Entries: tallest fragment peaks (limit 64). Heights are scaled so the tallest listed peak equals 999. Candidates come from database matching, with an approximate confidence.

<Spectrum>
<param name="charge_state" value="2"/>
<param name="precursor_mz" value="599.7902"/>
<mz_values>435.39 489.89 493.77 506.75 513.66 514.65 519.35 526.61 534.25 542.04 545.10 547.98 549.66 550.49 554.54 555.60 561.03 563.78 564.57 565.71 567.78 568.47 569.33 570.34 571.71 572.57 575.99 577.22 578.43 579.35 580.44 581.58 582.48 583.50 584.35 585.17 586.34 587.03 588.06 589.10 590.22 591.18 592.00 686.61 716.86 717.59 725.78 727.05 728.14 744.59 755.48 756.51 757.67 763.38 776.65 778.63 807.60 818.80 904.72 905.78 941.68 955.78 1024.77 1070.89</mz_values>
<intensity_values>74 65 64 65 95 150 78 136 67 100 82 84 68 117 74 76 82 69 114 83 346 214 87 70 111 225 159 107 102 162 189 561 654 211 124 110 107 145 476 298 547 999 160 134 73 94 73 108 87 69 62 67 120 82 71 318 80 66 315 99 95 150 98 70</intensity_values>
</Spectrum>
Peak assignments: 572.57 [y5] | 686.61 [y6] | 757.67 [y7] | 904.72 [y8] | 526.61 [y9^2] | 1024.77 [b9] | 554.54 [y5-H2O] | 555.60 [y5-NH3] | 591.18 [precursor-H2O^2] | 905.78 [y8 iso1]
Proposed peptide: FM[Oxidation]M[Oxidation]ANGQLVR
Estimated confidence: firm, 99%
Modified residues: oxidation on M2 and oxidation on M3
Formula: C50H83N15O15S2
Theoretical neutral mass: 1197.5634 Da
Error: +2.0 ppm
Share of listed intensity explained: 22%
Bonds covered: 6 of 9
Precursor neutral mass: 1197.566 Da

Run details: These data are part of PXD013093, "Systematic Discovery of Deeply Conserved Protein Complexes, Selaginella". The sample was prepared from Selaginella moellendorffii. Sample conditions: run type: fraction series; material: green tissue; extract: native protein extract, size exclusion chromatography; fraction: SEC fraction 23. Cleavage enzyme: trypsin. Source instrument: Orbitrap Fusion Lumos. The fragment scans are low resolution (about ±0.5 m/z).